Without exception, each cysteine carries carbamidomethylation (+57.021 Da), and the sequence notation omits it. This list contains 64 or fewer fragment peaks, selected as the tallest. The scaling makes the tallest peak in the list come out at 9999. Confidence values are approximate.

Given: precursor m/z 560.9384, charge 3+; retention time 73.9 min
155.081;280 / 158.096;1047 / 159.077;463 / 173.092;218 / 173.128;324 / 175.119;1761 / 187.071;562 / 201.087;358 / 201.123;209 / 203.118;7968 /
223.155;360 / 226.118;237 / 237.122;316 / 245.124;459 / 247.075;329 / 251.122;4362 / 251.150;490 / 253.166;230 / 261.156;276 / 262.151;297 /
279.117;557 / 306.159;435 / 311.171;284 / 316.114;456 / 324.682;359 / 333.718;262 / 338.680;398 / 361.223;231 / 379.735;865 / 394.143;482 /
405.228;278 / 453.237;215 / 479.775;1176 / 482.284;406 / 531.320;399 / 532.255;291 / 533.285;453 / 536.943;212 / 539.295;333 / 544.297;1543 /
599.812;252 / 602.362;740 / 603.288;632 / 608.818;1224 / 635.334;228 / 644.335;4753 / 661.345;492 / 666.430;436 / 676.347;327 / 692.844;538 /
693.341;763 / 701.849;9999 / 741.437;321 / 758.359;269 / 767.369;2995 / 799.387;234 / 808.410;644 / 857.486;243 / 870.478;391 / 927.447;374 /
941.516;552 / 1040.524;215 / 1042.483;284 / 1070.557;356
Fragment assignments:
* 159.077 = int(DA-CO)
* 173.092 = int(AE-CO)
* 175.119 = y1
* 187.071 = int(DA)
* 201.087 = int(AE)
* 245.124 = y2-NH3
* 247.075 = int(MD)
* 251.122 = a2
* 262.151 = y2
* 279.117 = b2
* 316.114 = int(DAE)
* 361.223 = y3
* 379.735 = y7(2+)
* 394.143 = b3
* 479.775 = y9(2+)
* 531.320 = y5
* 544.297 = y10(2+)
* 599.812 = y11-H2O(2+)
* 602.362 = y6
* 608.818 = y11(2+)
* 635.334 = y12-H2O(2+)
* 644.335 = y12(2+)
* 692.844 = y13-H2O(2+)
* 693.341 = y13-NH3(2+)
* 701.849 = y13(2+)
* 741.437 = y7-NH3
* 758.359 = y14-H2O(2+)
* 767.369 = y14(2+)
* 870.478 = y8-NH3
* 941.516 = y9-NH3
* 1070.557 = y10-NH3
Putative peptide: FMDAEEAERAGLVSR (confident)
PTMs: none
Calculated monoisotopic mass: 1679.7937 Da
Precursor mass error: -0.2 ppm
Bonds covered: 12 of 14
Species: Ruegeria pomeroyi
Neutral mass: 1679.793 Da
Residues whose order the peaks leave open: A7-E8, G11-L12

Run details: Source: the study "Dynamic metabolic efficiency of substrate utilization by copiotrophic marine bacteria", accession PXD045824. Species in the dataset: Alteromonas macleodii and Ruegeria pomeroyi DSS-3. Recorded for this sample: strain: DSS-3; material: cells; medium: glucose + acetate. Digestion was done with trypsin. Analysis was carried out on Orbitrap Fusion.